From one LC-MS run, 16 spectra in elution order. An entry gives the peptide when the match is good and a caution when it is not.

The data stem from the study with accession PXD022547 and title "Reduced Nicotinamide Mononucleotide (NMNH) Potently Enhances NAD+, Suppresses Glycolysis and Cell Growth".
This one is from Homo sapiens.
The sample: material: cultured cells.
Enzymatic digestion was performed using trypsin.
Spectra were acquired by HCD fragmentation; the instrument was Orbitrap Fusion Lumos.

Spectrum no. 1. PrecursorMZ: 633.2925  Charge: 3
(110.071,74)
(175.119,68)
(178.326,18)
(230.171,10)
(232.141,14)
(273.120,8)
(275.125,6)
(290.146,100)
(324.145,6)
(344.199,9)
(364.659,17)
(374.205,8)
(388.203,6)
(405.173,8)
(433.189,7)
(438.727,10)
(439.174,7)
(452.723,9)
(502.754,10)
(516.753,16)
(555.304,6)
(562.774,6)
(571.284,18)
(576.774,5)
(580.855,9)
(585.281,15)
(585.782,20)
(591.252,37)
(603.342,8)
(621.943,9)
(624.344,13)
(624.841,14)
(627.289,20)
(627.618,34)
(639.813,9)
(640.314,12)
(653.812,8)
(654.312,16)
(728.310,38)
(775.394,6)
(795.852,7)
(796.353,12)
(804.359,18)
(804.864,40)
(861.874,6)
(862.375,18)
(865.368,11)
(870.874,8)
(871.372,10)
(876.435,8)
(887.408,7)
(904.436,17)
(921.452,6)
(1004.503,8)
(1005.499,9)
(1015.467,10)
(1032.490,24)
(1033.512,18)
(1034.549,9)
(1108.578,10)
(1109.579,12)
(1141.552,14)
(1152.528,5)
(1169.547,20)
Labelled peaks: 290.15 = y2+; 110.07 = immonium H; 175.12 = y1+; 804.86 = b10++ iso1; 728.31 = y5+; 591.25 = y4+; 627.62 = precursor-NH3+++ iso1; 1032.49 = b6+; 627.29 = precursor-NH3+++; 585.78 = b7++ iso1; 1169.55 = b7+; 862.38 = b11++ iso1; 804.36 = b10++; 904.44 = b5+; 364.66 = y5++; 516.75 = b6++; 654.31 = b8++ iso1; 585.28 = b7++; 796.35 = b10-NH3++ iso1; 865.37 = y6+; 230.17 = cleaved tag; 1015.47 = b6-NH3+; 452.72 = b5++; 1005.50 = a6+ iso1; 653.81 = b8++; 273.12 = y2-NH3+; 405.17 = y3+; 1004.50 = a6+; 433.19 = y6++; 795.85 = b10-NH3++; 439.17 = HWD internal; 887.41 = b5-NH3+; 861.87 = b11++; 775.39 = b4+; 324.15 = HW internal; 388.20 = b4++; 275.13 = HH internal; 1152.53 = b7-NH3+; 576.77 = b7-NH3++
Top candidate: [TMT6plex]-RMEEEQHHWDDR via the M+1 peak
P(correct): 0.99
Cleavages seen: 8 of 11
Residues the ladder does not order: R1-E4

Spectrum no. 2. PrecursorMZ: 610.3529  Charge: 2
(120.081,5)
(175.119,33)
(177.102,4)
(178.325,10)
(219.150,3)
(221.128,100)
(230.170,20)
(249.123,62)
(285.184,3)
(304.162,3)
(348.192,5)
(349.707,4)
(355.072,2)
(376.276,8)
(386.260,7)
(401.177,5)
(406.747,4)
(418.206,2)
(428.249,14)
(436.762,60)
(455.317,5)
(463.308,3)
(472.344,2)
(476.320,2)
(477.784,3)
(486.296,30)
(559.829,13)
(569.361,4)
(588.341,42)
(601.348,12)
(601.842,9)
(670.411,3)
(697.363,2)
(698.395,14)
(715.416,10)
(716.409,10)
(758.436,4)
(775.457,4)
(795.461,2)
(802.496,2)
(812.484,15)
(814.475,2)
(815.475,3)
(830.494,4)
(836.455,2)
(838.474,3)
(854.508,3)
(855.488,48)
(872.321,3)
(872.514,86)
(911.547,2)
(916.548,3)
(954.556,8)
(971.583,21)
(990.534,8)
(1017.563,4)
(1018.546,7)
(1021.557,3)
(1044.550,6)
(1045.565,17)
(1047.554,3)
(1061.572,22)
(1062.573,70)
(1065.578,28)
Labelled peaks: 221.13 = a2+; 872.51 = y5+; 249.12 = b2+; 436.76 = y5++; 855.49 = y5-NH3+; 175.12 = y1+; 486.30 = y6++; 971.58 = y6+; 230.17 = cleaved tag; 428.25 = y5-NH3++; 559.83 = y7++; 601.35 = precursor-H2O++; 601.84 = precursor-NH3++; 954.56 = y6-NH3+; 401.18 = y3-NH3+; 348.19 = b3+; 455.32 = PK[TMT6plex] internal; 120.08 = immonium F; 569.36 = PK[TMT6plex]N internal; 758.44 = y4-NH3+; 775.46 = y4+; 304.16 = y2+; 916.55 = b6+; 854.51 = y5-H2O+; 477.78 = y6-NH3++; 418.21 = y3+; 802.50 = b5+
Top candidate: TFVPK[TMT6plex]NER
P(correct): 0.99
Cleavages seen: 7 of 7
Residues the ladder does not order: none

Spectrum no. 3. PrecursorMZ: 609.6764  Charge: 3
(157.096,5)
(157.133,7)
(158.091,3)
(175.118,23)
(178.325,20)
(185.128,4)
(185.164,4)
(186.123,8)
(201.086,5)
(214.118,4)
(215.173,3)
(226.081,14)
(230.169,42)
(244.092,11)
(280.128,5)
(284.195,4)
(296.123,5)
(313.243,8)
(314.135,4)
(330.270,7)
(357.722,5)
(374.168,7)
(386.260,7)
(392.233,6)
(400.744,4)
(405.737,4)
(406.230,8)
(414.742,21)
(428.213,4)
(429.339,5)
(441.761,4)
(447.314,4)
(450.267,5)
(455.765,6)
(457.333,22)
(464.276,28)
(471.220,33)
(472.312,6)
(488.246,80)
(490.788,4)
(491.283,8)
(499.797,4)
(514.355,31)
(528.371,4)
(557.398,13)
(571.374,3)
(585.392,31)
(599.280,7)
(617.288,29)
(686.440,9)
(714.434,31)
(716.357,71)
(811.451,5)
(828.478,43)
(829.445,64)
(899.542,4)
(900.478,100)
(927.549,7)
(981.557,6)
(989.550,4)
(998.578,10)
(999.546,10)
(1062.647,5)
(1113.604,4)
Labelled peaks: 900.48 = y8+; 488.25 = y4+; 716.36 = y6+; 829.45 = y7+; 828.48 = b6+; 230.17 = cleaved tag; 471.22 = y4-NH3+; 585.39 = b4+; 714.43 = b5+; 514.36 = b3+; 617.29 = y5+; 464.28 = b7++; 175.12 = y1+; 457.33 = b2+; 414.74 = b6++; 226.08 = EN-H2O internal; 557.40 = a4+; 244.09 = EN internal; 998.58 = b8+; 999.55 = y9+; 686.44 = a5+; 406.23 = b6-NH3++; 491.28 = b8-NH3++; 186.12 = NV-CO internal; 330.27 = a1+; 927.55 = b7+; 599.28 = y5-H2O+; 157.13 = AI-CO internal; 374.17 = y3-NH3+; 455.77 = b7-NH3++; 981.56 = b8-NH3+; 429.34 = a2+; 357.72 = b5++; 296.12 = EPS-H2O internal; 157.10 = VG internal; 811.45 = b6-NH3+; 201.09 = AE internal; 499.80 = b8++; 314.14 = EPS internal; 185.13 = AI internal; 490.79 = b8-H2O++; 405.74 = b6-H2O++; 214.12 = NV internal; 284.20 = b4-H2O++; 158.09 = y1-NH3+
Top candidate: K[TMT6plex]VGAENVAIVEPSER
P(correct): 0.90
Other candidates: [TMT6plex]-KVGAENVAIVEPSER [0.05]
The site of the modification is ambiguous.
Cleavages seen: 11 of 14
Residues the ladder does not order: K1-V2, P12-E14

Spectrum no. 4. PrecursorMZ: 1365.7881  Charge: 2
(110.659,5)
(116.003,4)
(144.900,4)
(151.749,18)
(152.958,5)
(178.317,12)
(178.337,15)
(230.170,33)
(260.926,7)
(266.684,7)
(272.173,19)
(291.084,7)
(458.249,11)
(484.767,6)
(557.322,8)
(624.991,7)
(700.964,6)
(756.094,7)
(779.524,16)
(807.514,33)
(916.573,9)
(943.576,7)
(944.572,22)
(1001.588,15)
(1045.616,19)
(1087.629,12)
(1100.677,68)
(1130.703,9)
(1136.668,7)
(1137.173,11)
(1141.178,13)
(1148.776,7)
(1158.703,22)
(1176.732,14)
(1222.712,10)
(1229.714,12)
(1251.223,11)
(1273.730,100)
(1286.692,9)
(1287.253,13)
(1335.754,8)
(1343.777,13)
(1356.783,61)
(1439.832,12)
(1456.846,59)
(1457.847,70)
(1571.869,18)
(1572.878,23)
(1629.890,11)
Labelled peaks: 1273.73 = b7+; 1457.85 = y10+ iso1; 1100.68 = y7+; 1356.78 = precursor-NH3++; 1456.85 = y10+; 807.51 = b3+; 230.17 = cleaved tag; 1572.88 = y11+ iso1; 944.57 = b4+; 1158.70 = b6+; 1045.62 = b5+; 272.17 = y2+; 1571.87 = y11+; 779.52 = a3+; 1439.83 = y10-NH3+; 1229.71 = b15++; 458.25 = y3+; 1137.17 = b14++ iso1; 1629.89 = b10+; 916.57 = a4+; 1130.70 = a6+; 557.32 = y4+; 1136.67 = b14++
Top candidate: [TMT6plex]-GYK[TMT6plex]HTLN[Deamidated]QIDSVK[TMT6plex]VWPR via the M+1 peak
P(correct): 0.90
Cleavages seen: 9 of 16
Residues the ladder does not order: G1-K3, Q8-D10, S11-K13, P16-R17

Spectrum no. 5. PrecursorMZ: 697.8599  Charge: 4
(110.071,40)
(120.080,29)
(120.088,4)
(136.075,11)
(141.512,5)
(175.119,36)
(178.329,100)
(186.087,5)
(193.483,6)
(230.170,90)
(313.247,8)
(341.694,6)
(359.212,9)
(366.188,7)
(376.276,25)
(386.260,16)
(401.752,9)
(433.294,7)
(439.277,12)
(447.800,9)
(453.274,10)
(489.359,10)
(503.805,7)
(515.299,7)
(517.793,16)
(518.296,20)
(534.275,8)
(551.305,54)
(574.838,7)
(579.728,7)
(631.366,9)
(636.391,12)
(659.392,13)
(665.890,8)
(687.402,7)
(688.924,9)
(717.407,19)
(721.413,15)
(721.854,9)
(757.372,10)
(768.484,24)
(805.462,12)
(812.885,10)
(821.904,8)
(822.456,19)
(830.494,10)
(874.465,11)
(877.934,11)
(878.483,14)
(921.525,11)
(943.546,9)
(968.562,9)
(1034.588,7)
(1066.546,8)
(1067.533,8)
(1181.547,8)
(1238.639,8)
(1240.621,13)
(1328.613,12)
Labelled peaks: 230.17 = cleaved tag; 551.31 = y5+; 110.07 = immonium H; 175.12 = y1+; 120.08 = immonium F; 717.41 = b5+; 822.46 = y8+; 721.41 = y7+; 1328.61 = y12+; 830.49 = b6+; 359.21 = b5++; 631.37 = b10++; 1066.55 = y10+; 534.28 = y5-NH3+; 1181.55 = y11+; 366.19 = y3-NH3+; 515.30 = b3-NH3+
Top candidate: SSK[TMT6plex]GQIIGNFQAFDEDTGLPAHAR
P(correct): 0.90
Cleavages seen: 10 of 23
Residues the ladder does not order: S1-Q5, I7-F10, Q11-A12, E15-D16, G18-L19, P20-A23

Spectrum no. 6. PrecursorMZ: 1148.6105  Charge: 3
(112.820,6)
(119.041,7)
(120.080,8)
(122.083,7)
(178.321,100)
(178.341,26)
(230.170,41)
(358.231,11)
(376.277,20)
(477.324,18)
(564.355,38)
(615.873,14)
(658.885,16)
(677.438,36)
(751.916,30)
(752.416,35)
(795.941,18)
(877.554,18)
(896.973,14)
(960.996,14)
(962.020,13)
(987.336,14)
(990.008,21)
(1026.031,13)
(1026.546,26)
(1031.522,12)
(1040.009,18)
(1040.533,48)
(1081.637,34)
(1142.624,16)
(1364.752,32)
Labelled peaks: 230.17 = cleaved tag; 564.36 = y3+; 677.44 = y4+; 752.42 = b11++ iso1; 1081.64 = y8+; 1364.75 = y11+; 751.92 = b11++; 376.28 = y1+; 477.32 = y2+; 877.55 = y6+; 658.89 = b9++; 1142.62 = precursor-NH3+++; 961.00 = b15++; 1031.52 = b17-NH3++; 358.23 = b1+; 120.08 = immonium F
Top candidate: [TMT6plex]-QGEVSK[TMT6plex]AASADSTTEGTPADGFTVLSTK[TMT6plex] via the M+1 peak
P(correct): 0.90
Cleavages seen: 11 of 27
Residues the ladder does not order: G2-S9, A10-D11, S12-E15, G16-T17, P18-D20, G21-F22, T23-V24

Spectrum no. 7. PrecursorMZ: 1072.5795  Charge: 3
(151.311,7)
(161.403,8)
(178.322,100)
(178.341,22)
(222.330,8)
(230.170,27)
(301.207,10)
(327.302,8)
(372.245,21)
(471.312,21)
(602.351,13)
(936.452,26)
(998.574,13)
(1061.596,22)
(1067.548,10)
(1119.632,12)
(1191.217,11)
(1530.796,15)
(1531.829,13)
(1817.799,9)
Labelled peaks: 230.17 = cleaved tag; 936.45 = y10+; 471.31 = b3+; 372.25 = b2+; 602.35 = b4+; 301.21 = b1+
Top candidate: [TMT6plex]-AAVMVYDDANK[TMT6plex]K[TMT6plex]WVPAGGSTGFSR via the M+1 peak
P(correct): 0.40
Other candidates: [TMT6plex]-AAVMVYDDAN[Deamidated]K[TMT6plex]K[TMT6plex]WVPAGGSTGFSR [0.20]; something unlisted [0.40]
Deamidation and a 13C precursor both add about 1 Da.

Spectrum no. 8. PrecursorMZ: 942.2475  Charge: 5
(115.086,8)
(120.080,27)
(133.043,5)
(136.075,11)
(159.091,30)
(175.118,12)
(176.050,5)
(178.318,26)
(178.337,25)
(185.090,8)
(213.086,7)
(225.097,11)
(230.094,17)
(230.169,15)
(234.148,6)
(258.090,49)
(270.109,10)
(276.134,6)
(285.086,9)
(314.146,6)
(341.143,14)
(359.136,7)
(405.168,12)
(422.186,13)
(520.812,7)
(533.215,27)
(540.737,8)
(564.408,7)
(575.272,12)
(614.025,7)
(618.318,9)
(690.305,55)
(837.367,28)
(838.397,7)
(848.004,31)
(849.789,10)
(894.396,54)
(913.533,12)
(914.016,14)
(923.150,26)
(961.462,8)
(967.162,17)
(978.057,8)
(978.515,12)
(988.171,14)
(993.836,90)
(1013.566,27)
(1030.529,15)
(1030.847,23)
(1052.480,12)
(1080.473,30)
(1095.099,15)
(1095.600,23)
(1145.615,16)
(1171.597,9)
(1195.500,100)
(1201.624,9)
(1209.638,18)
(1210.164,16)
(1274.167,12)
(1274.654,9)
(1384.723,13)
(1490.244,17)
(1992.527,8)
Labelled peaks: 1195.50 = b8+; 993.84 = y22+++; 690.31 = b4+; 894.40 = b6+; 258.09 = PC[Carbamidomethyl] internal; 848.00 = y11++; 159.09 = immonium W; 1080.47 = b7+; 837.37 = b5+; 120.08 = immonium F; 533.22 = PC[Carbamidomethyl]FQ internal; 1013.57 = y14++; 923.15 = y20+++; 1095.60 = y15++ iso1; 1209.64 = y17++; 1490.24 = y22++; 230.09 = PC[Carbamidomethyl]-CO internal; 1145.62 = y16++; 230.17 = cleaved tag; 1095.10 = y15++; 341.14 = QPD internal; 1052.48 = a7+; 1274.17 = y18++; 913.53 = y12++; 575.27 = b3+; 175.12 = y1+; 136.08 = immonium Y; 225.10 = SH internal; 270.11 = PDG internal; 849.79 = y18+++; 185.09 = DP-CO internal; 978.06 = y13++; 520.81 = y7++; 359.14 = GWD internal; 213.09 = DP internal; 276.13 = FQ internal; 133.04 = immonium C(cam)
Top candidate: [TMT6plex]-GC[Carbamidomethyl]QDFGWDPC[Carbamidomethyl]FQPDGYEQTYAEMPK[TMT6plex]AEK[TMT6plex]NAVSHR via the M+1 peak
P(correct): 0.98
Cleavages seen: 18 of 33
Residues the ladder does not order: G1-Q3, P9-Q12, P13-D14, G15-Y16, P24-E27, K28-H33

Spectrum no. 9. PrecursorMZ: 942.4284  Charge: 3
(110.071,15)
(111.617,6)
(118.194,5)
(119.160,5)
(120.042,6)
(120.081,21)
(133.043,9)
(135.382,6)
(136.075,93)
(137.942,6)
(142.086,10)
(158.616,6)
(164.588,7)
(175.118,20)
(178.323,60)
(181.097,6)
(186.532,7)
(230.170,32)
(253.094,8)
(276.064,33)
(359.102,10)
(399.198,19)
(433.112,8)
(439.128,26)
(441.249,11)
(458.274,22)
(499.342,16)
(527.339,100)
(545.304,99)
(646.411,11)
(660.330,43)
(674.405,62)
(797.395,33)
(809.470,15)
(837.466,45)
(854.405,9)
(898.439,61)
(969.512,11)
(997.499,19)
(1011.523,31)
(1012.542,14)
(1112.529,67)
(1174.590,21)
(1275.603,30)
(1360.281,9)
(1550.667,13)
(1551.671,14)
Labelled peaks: 527.34 = b2+; 545.30 = y5+; 136.08 = immonium Y; 1112.53 = b6+; 674.41 = b3+; 898.44 = y8+; 837.47 = b4+; 660.33 = y6+; 797.40 = y7+; 276.06 = C[Carbamidomethyl]D internal; 230.17 = cleaved tag; 1011.52 = y9+; 1275.60 = b7+; 439.13 = YC[Carbamidomethyl]D internal; 458.27 = y4+; 1174.59 = y10+; 120.08 = immonium F; 175.12 = y1+; 997.50 = b5+; 399.20 = y7++; 499.34 = a2+; 110.07 = immonium H; 1551.67 = b9+ iso1; 1550.67 = b9+; 646.41 = a3+; 969.51 = a5+; 441.25 = y4-NH3+; 133.04 = immonium C(cam); 253.09 = HD internal
Top candidate: [TMT6plex]-PK[Lactyl]FYC[Carbamidomethyl]DYC[Carbamidomethyl]DTYLTHDSPSVR
P(correct): 0.75
Other candidates: something unlisted [0.25]

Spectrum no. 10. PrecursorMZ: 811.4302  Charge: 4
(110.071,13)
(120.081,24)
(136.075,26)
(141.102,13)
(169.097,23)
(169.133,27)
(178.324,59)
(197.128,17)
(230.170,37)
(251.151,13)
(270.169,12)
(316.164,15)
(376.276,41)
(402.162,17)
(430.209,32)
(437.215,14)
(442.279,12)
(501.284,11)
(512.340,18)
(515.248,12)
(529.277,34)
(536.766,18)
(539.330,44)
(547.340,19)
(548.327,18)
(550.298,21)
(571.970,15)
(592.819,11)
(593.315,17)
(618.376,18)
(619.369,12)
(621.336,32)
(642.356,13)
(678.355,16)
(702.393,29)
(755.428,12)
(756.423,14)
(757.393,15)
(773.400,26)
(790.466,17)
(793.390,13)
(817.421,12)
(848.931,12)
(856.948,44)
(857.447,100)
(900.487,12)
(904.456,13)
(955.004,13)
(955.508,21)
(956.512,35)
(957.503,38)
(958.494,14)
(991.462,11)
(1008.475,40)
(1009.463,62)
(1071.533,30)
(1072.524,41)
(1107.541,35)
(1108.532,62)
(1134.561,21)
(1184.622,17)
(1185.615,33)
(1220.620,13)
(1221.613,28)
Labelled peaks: 376.28 = y1+; 1072.52 = b8+; 230.17 = cleaved tag; 1185.62 = b9+
Top candidate: [TMT6plex]-EEAVAEDVLNVDAWQDGAVLQIGDVK[TMT6plex] via the M+1 peak
P(correct): 0.55
Other candidates: something unlisted [0.45]

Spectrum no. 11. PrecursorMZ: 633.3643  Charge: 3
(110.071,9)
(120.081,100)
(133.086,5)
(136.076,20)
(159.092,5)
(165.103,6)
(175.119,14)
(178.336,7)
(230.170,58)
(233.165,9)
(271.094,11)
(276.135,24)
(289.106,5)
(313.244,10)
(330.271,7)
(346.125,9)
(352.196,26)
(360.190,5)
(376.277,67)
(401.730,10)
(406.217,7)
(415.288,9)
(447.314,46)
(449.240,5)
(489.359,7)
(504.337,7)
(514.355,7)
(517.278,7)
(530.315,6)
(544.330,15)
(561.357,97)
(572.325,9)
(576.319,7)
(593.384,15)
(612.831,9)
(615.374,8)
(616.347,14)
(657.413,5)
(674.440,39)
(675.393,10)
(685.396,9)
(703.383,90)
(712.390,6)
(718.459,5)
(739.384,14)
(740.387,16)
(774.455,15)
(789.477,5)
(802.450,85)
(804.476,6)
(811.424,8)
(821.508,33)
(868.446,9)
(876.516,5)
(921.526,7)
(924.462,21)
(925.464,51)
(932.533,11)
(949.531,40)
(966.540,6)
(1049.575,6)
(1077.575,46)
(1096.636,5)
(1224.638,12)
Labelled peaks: 120.08 = immonium F; 561.36 = y3+; 703.38 = b4+; 802.45 = b5+; 376.28 = y1+; 230.17 = cleaved tag; 447.31 = y2+; 1077.58 = b7+; 949.53 = b6+; 674.44 = y4+; 821.51 = y5+; 352.20 = b4++; 276.14 = FQ internal; 544.33 = y3-NH3+; 774.46 = a5+; 1224.64 = b8+; 932.53 = y6-NH3+; 401.73 = b5++; 675.39 = a4+; 612.83 = b8++; 921.53 = a6+; 804.48 = y5-NH3+; 1096.64 = y7+; 657.41 = y4-NH3+
Top candidate: [TMT6plex]-TDGK[Lactyl]VFQFLNAK[TMT6plex]
P(correct): 0.75
Other candidates: something unlisted [0.25]

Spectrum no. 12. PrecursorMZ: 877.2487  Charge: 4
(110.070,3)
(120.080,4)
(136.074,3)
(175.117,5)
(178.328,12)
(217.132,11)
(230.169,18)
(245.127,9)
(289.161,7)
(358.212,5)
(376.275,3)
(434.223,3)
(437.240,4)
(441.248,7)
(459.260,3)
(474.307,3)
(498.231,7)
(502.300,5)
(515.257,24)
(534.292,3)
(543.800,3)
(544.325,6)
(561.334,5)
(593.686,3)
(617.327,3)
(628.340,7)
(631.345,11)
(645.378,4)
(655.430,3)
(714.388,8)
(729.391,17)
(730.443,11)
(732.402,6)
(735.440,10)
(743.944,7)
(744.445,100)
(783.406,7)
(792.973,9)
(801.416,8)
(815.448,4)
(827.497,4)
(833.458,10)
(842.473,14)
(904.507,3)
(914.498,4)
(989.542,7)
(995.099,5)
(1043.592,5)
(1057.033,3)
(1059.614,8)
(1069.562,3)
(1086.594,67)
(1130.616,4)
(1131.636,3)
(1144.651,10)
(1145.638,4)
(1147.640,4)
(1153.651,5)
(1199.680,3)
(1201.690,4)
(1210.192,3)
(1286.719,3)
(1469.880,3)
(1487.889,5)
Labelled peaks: 744.45 = b10++; 1086.59 = y9+; 515.26 = y4+; 230.17 = cleaved tag; 729.39 = y6+; 842.47 = y7+; 631.35 = PPPPLE internal; 217.13 = PF-CO internal; 833.46 = b6+; 735.44 = b10-H2O++; 1144.65 = b18-H2O++; 792.97 = b11++; 245.13 = PF internal; 1059.61 = b16++; 498.23 = y4-NH3+; 289.16 = y2+; 628.34 = y5+; 989.54 = y8+; 732.40 = b5+; 544.33 = b3+; 1487.89 = b10+; 502.30 = PPPPL internal; 1153.65 = b18++; 995.10 = b15++; 358.21 = LPF internal; 1043.59 = b8+; 175.12 = y1+; 815.45 = y14++; 437.24 = PPLE internal; 1201.69 = b19-NH3++; 120.08 = immonium F; 645.38 = b4+; 1130.62 = b9+; 459.26 = PFLT internal; 1199.68 = y10+; 1210.19 = b19++; 543.80 = y9++; 1069.56 = y9-NH3+; 534.29 = PPPLE internal; 655.43 = PISK[TMT6plex] internal; 1469.88 = b10-H2O+; 1286.72 = y11+
Top candidate: [TMT6plex]-SQVTSTPISK[TMT6plex]PPPPLETSLPFLTIPENR via the M+1 peak
P(correct): 0.99
Cleavages seen: 21 of 27
Residues the ladder does not order: S1-V3, P7-I8, P25-E26

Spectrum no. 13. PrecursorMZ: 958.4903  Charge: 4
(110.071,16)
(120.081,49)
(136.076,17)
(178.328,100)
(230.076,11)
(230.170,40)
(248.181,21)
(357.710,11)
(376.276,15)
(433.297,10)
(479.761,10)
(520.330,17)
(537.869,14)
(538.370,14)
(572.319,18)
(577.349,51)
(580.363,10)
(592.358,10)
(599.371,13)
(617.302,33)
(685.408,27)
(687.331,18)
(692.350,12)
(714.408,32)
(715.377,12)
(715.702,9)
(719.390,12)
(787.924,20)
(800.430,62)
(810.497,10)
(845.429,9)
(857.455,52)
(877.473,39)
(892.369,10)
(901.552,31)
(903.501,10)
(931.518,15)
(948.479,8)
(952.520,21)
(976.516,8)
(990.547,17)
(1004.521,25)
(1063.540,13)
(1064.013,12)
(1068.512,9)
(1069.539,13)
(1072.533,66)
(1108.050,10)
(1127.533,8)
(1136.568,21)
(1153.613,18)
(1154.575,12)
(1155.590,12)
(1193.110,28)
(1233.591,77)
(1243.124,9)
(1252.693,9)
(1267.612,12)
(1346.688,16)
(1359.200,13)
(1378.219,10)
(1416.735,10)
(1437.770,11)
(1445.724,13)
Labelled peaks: 1233.59 = b9+; 1072.53 = y18++; 800.43 = b5+; 857.46 = b6+; 577.35 = y4+; 120.08 = immonium F; 230.17 = cleaved tag; 877.47 = y6+; 714.41 = y5+; 1193.11 = y21++; 685.41 = b4+; 1004.52 = b7+; 1136.57 = y20++; 787.92 = y13++; 1153.61 = y8+; 572.32 = b3+; 990.55 = y7+; 520.33 = y3+; 136.08 = immonium Y; 1346.69 = b10+; 110.07 = immonium H; 376.28 = y1+; 1063.54 = y18-H2O++; 1445.72 = b11+; 1064.01 = y18-NH3++; 719.39 = y12++; 1437.77 = y12+; 230.08 = ND internal; 357.71 = y5++; 433.30 = y2+; 1108.05 = y19++; 845.43 = y14++; 1252.69 = y9+
Top candidate: [TMT6plex]-DLNLDGFNDIVIGAPLEDDHGGAVYIYHGSGK[TMT6plex] via the M+1 peak
P(correct): 0.99
Cleavages seen: 23 of 31
Residues the ladder does not order: D1-N3, N8-D9, P15-D18, G21-A23

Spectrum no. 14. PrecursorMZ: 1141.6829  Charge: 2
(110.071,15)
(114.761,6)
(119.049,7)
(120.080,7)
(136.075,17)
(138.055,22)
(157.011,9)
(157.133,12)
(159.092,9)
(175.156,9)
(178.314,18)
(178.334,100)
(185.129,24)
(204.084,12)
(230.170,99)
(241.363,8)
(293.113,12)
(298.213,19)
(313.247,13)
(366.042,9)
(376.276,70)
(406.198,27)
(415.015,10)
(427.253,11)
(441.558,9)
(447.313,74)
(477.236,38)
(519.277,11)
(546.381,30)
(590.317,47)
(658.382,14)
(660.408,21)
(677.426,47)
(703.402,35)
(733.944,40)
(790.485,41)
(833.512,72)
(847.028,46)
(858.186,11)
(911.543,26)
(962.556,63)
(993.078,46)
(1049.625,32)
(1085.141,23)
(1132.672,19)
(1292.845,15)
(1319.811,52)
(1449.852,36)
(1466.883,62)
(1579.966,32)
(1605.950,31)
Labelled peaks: 230.17 = cleaved tag; 447.31 = y2+; 833.51 = y6+; 376.28 = y1+; 962.56 = y7+; 1466.88 = y9+; 1319.81 = y8+; 590.32 = b5+; 677.43 = y4+; 993.08 = y13++; 847.03 = y11++; 790.49 = y10++; 733.94 = y9++; 477.24 = AIYE internal; 1449.85 = b10+; 703.40 = b6+; 1579.97 = y10+; 1049.63 = y14++; 1605.95 = b12+; 546.38 = y3+; 406.20 = IYE internal; 911.54 = y12++; 185.13 = b2+; 1085.14 = y15++; 660.41 = y8++; 298.21 = b3+; 1132.67 = precursor-H2O++; 136.08 = immonium Y; 293.11 = YE internal; 157.13 = a2+; 120.08 = immonium F
Top candidate: IAIYELLFK[TMT6plex]EGVMVAK[TMT6plex]
P(correct): 0.99
Cleavages seen: 14 of 15
Residues the ladder does not order: G11-V12

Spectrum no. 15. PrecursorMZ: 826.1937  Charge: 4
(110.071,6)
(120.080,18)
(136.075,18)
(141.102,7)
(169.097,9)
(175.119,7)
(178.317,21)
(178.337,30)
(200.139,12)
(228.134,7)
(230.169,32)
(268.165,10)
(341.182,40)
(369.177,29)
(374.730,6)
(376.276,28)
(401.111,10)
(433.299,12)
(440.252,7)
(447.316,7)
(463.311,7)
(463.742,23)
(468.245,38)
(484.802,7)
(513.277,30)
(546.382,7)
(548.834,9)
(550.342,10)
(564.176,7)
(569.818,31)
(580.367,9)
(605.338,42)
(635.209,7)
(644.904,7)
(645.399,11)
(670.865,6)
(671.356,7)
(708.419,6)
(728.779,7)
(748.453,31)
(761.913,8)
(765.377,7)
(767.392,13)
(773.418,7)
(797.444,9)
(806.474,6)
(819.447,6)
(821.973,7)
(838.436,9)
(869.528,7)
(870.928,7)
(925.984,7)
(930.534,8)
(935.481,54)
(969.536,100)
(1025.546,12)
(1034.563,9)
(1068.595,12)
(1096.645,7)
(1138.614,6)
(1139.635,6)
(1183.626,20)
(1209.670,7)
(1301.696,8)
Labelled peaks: 935.48 = y7+; 605.34 = b9++; 468.25 = y7++; 230.17 = cleaved tag; 569.82 = b8++; 513.28 = b7++; 376.28 = y1+; 463.74 = b6++; 767.39 = y5+; 1025.55 = b7+; 268.17 = PAV internal; 550.34 = y3+; 797.44 = b5+; 838.44 = y6+; 1034.56 = y8+; 761.91 = b12-H2O++; 1301.70 = y11+; 463.31 = y2+; 1209.67 = b9+; 670.87 = b10++; 110.07 = immonium H
Top candidate: [TMT6plex]-THLSEEVLAMLSASSTLPAVVPAGC[Carbamidomethyl]SSK[TMT6plex] via the M+1 peak
P(correct): 0.99
Cleavages seen: 14 of 27
Residues the ladder does not order: T1-E5, L11-L17, P18-V20, G24-C25

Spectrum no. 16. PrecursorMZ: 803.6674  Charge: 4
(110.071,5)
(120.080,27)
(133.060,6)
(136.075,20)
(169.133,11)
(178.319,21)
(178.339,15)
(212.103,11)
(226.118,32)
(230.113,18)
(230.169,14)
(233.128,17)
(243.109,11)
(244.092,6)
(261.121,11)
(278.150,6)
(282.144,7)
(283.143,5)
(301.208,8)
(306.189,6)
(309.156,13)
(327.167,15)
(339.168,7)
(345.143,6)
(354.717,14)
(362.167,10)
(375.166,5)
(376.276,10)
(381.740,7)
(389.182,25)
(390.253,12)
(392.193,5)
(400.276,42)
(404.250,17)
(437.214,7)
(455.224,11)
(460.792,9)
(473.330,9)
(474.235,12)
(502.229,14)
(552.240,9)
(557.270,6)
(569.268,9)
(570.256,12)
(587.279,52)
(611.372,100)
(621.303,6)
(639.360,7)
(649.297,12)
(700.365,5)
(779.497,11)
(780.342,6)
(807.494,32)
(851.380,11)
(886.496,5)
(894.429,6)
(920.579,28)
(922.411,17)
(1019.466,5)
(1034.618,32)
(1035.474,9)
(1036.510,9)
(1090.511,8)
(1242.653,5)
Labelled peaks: 611.37 = b4+; 587.28 = y5+; 400.28 = b2+; 1034.62 = b8+; 226.12 = QP internal; 807.49 = b6+; 920.58 = b7+; 120.08 = immonium F; 389.18 = PYQ internal; 136.08 = immonium Y; 230.11 = QT internal; 327.17 = PQT internal; 230.17 = cleaved tag; 502.23 = PPSGY internal; 309.16 = PNP internal; 570.26 = y5-NH3+; 649.30 = PPSGYF internal; 455.22 = PQTQ internal; 261.12 = y2+; 212.10 = PN internal; 779.50 = a6+; 243.11 = y2-H2O+; 362.17 = y3+; 569.27 = y5-H2O+; 301.21 = b1+; 282.14 = PPS internal; 339.17 = PPSG internal; 345.14 = y3-NH3+; 133.06 = y1+; 557.27 = PYQPA internal; 244.09 = y2-NH3+; 700.37 = y6+; 375.17 = NPY internal
Top candidate: [TMT6plex]-AVPNPVINPYQPAPPSGYFMAAIPQTQN
P(correct): 0.90
Cleavages seen: 11 of 27
Termini: one end was not made by the enzyme
Residues the ladder does not order: P3-N4, P5-V6, P9-A22, P24-Q25